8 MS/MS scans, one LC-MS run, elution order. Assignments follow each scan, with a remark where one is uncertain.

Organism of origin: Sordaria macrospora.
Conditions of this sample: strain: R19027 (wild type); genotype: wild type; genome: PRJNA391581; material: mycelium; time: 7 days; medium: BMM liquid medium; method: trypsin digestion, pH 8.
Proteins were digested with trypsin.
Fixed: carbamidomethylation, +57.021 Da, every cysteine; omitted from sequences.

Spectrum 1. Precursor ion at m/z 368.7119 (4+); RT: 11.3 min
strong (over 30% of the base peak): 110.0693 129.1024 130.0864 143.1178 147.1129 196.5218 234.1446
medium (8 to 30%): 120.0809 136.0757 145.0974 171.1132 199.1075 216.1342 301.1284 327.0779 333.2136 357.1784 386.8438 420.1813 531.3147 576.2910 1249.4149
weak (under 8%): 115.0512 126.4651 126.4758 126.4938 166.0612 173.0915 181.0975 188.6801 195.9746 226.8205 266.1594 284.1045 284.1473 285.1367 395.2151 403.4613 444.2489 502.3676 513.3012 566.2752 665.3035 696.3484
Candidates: none found

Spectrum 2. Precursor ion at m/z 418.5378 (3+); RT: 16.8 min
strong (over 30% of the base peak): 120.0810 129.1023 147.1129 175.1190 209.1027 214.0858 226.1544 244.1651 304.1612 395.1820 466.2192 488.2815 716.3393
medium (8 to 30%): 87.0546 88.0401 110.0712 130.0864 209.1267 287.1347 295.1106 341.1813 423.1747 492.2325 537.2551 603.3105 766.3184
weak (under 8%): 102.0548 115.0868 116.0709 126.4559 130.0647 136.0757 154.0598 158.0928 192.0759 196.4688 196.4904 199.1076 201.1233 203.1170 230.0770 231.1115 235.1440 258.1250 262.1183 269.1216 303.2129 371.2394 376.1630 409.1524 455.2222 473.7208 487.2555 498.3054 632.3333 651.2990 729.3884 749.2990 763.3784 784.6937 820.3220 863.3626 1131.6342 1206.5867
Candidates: unidentified

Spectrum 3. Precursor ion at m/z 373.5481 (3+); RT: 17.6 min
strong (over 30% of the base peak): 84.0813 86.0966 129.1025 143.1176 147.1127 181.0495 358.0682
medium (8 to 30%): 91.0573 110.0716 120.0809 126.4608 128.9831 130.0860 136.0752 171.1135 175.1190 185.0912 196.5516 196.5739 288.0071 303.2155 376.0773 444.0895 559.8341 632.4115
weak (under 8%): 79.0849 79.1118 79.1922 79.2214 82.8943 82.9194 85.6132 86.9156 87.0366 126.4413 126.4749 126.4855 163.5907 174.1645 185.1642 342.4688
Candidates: unassigned

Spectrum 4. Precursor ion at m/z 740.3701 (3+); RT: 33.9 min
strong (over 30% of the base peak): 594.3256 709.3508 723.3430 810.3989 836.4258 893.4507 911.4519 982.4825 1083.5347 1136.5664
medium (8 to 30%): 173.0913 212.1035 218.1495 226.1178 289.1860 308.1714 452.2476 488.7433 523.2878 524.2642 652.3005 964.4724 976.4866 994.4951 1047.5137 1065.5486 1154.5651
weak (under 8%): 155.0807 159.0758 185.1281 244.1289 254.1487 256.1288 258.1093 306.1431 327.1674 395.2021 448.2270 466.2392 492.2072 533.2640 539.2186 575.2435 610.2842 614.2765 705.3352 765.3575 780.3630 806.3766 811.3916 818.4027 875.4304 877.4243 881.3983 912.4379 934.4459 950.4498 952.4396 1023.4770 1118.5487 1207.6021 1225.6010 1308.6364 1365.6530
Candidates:
  IGHSAGEALGTAATATTNAAYAAK picked at isotope +1, 90%
Modifications: none
Bond coverage: 16 of 23
Fragment annotation: 155.08 int. TA-H2O; 159.08 int. SA; 173.09 int. TA; 185.13 int. AL; 218.15 y2; 226.12 int. TAA-H2O; 244.13 int. TAA; 258.11 int. AGE; 289.19 y3; 306.14 int. AAY; 308.17 b3; 395.20 b4; 448.23 b5-H2O; 452.25 y4; 466.24 b5; 488.74 b11-H2O++; 523.29 y5; 524.26 b12-H2O++; 533.26 b12++; 594.33 y6; 652.30 b7; 705.34 b8-H2O; 723.34 b8; 818.40 b9-H2O; 836.43 b9; 875.43 b10-H2O; 893.45 b10; 964.47 y10-NH3; 976.49 b11-H2O; 994.50 b11; 1047.51 b12-H2O; 1118.55 b13-H2O; 1136.57 b13; 1207.60 y13-NH3; 1308.64 b15; 1365.65 y15-NH3

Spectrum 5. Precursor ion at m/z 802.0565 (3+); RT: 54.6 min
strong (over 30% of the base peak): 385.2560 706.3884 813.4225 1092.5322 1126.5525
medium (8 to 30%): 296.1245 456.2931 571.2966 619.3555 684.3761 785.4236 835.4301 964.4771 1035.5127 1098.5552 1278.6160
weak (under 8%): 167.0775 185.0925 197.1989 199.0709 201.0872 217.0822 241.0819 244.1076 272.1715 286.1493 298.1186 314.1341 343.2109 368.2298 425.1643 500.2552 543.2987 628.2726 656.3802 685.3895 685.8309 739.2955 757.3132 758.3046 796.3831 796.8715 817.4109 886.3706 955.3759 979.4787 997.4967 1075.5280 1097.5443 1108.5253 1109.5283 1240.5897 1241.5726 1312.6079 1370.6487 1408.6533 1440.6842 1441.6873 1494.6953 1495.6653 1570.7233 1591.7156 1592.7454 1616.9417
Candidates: unknown

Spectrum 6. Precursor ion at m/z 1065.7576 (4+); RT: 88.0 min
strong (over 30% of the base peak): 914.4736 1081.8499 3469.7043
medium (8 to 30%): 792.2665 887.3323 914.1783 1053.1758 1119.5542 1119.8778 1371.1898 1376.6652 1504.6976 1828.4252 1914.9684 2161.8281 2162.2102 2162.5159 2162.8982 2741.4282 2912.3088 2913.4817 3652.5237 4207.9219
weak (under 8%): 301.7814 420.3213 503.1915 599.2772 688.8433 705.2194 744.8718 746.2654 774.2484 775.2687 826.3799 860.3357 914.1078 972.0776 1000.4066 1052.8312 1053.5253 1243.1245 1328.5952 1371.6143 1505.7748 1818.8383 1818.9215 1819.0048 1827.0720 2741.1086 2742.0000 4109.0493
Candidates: no confident match

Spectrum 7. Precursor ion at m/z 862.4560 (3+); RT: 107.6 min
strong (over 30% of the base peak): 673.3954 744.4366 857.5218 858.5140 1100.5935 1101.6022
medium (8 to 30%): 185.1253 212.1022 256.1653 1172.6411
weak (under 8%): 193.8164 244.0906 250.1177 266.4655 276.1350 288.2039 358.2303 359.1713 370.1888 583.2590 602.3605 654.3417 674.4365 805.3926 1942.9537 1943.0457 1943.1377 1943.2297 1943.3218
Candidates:
  ERFTPIARAMPNTVSGLAALANER, 50%
Fragment annotation: 1100.59 y11; 1101.60 y11 M+1

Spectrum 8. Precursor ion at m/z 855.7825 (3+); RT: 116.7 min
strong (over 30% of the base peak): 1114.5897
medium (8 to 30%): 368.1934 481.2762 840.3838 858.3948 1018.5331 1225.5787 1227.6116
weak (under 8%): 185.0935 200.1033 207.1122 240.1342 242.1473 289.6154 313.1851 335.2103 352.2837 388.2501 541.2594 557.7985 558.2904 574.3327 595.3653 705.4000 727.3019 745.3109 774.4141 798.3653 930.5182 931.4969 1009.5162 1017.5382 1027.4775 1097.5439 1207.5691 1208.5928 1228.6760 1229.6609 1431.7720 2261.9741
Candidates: unidentified